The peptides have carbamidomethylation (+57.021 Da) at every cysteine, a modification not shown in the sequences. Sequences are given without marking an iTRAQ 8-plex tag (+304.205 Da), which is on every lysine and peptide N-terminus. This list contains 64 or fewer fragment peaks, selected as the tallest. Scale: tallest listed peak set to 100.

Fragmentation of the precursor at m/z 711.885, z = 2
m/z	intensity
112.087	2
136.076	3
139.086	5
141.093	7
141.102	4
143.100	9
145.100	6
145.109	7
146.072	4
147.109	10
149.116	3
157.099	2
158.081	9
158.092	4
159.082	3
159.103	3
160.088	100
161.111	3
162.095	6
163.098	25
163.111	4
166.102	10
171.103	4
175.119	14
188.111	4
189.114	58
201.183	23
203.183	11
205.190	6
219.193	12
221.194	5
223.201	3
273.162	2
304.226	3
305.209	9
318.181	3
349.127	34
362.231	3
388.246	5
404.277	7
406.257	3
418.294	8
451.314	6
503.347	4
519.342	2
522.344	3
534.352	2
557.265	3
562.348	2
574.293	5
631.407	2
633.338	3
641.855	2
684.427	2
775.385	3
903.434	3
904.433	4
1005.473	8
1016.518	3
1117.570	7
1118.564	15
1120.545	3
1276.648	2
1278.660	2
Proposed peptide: ITACVPSQSR 90%
Mods: only the fixed ones
Elemental formula: C52[13C]7H103N18[15N]O19S
Share of listed intensity explained: 11%
Cleavages seen: 4 of 9
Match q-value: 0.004
Protein match: Phycobilisome 7.8 kDa linker polypeptide, allophycocyanin-associated, core (apcC, B0JRU6)
Species: Microcystis aeruginosa
Observed mass: 1421.755 Da
Assignments: 175.119 -> y(1), 574.293 -> y(5), 904.433 -> y(8), 1005.473 -> y(9), 418.294 -> b(1), 519.342 -> b(2), 158.092 -> y(1)-NH3, 557.265 -> y(5)-NH3, 112.087 -> imm(R-NH3), 305.209 -> intact tag

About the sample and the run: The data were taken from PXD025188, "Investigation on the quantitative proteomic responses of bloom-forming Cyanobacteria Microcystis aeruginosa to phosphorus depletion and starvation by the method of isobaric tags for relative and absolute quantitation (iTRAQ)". The sample comes from Microcystis aeruginosa. enzyme=trypsin. MS2 spectra: HCD, acquired on Q Exactive HF.